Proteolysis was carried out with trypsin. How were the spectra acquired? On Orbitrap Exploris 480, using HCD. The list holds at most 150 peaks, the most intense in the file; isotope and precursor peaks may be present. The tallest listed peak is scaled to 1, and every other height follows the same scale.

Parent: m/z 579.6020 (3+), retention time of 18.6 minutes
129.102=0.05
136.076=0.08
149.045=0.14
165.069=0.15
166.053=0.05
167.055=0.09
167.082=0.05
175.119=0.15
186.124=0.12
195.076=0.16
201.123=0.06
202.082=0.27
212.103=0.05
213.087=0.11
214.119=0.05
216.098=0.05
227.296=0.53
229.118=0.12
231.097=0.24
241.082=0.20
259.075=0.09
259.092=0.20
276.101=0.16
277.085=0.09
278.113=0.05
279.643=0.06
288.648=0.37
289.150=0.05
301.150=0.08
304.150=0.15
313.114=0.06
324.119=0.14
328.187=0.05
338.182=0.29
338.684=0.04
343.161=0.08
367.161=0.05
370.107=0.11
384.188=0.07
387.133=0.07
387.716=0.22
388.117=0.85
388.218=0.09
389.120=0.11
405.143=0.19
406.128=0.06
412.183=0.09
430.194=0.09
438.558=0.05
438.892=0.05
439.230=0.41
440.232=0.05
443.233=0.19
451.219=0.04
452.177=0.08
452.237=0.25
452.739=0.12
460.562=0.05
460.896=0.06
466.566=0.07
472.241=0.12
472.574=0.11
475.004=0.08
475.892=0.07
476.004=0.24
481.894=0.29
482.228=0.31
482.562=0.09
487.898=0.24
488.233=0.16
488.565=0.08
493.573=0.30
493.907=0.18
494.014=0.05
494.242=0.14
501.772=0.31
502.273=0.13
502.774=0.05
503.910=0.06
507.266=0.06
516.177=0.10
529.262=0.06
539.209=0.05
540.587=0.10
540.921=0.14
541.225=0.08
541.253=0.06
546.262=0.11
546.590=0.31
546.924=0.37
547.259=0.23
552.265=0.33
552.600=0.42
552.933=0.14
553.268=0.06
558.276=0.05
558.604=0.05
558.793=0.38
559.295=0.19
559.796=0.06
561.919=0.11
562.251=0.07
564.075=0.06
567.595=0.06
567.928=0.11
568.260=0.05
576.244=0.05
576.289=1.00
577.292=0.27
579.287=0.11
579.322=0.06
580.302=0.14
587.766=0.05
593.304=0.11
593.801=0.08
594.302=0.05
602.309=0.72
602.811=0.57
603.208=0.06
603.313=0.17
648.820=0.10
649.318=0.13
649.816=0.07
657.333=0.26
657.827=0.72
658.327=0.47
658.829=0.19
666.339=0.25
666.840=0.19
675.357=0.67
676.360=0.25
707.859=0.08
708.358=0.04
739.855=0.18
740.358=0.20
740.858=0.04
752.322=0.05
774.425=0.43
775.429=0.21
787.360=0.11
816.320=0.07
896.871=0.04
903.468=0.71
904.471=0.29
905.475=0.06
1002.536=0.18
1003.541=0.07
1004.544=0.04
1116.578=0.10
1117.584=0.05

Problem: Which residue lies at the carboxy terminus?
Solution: Arginine, i.e. R.

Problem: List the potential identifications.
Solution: EEM[+15.9949]QSNVEVVHTYR (confidence 0.99)

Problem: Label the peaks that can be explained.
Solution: 175.119 -> y1+ +R; 338.182 -> y2+ +Y; 439.230 -> y3+ +T; 576.289 -> y4+ +H; 288.648 -> y4++; 675.357 -> y5+ +V; 774.425 -> y6+ +V; 387.716 -> y6++; 903.468 -> y7+ +E; 452.237 -> y7++; 1002.536 -> y8+ +V; 501.772 -> y8++; 1116.578 -> y9+ +N; 558.793 -> y9++; 602.309 -> y10++ +S; 666.339 -> y11++ +Q; 739.855 -> y12++ +M[+15.9949]; 493.573 -> y12+++; 259.092 -> b2+ +EE; 406.128 -> b3+ +M[+15.9949]; 558.276 -> y4-H2O+; 279.643 -> y4-H2O++; 443.233 -> y7-H2O++; 593.304 -> y10-H2O++; 657.333 -> y11-H2O++; 657.827 -> y11-NH3++; 707.859 -> y12-CH4SO++; 241.082 -> b2-H2O+; 388.117 -> b3-H2O+; 516.177 -> b4-H2O+; 603.208 -> b5-H2O+; 816.320 -> b7-H2O+; 231.097 -> a2+; 186.124 -> internal NV-CO; 201.123 -> internal VE-CO; 202.082 -> internal SN; 214.119 -> internal NV; 216.098 -> internal QS; 229.118 -> internal VE; 259.075 -> internal EM[+15.9949]-H2O; 276.101 -> internal M[+15.9949]Q; 277.085 -> internal EM[+15.9949]; 301.150 -> internal SNV; 328.187 -> internal VEV; 343.161 -> internal NVE; 387.133 -> internal EM[+15.9949]Q-H2O; 405.143 -> internal EM[+15.9949]Q; 430.194 -> internal SNVE; 136.076 -> immonium Y; 289.150 -> y4++ M+1; 388.218 -> y6++ M+1; 389.120 -> b3-H2O+ M+1; 440.232 -> y3+ M+1; 452.739 -> y7++ M+1; 493.907 -> y12+++ M+1; 494.242 -> y12+++ M+2; 502.273 -> y8++ M+1; 502.774 -> y8++ M+2; 559.295 -> y9++ M+1; 559.796 -> y9++ M+2; 577.292 -> y4+ M+1; 593.801 -> y10-H2O++ M+1; 594.302 -> y10-H2O++ M+2; 602.811 -> y10++ M+1; 603.313 -> y10++ M+2; 658.327 -> y11-NH3++ M+1; 658.829 -> y11-NH3++ M+2; 666.840 -> y11++ M+1; 676.360 -> y5+ M+1; 708.358 -> y12-CH4SO++ M+1; 740.358 -> y12++ M+1; 740.858 -> y12++ M+2; 775.429 -> y6+ M+1; 904.471 -> y7+ M+1; 905.475 -> y7+ M+2; 1003.541 -> y8+ M+1; 1004.544 -> y8+ M+2; 1117.584 -> y9+ M+1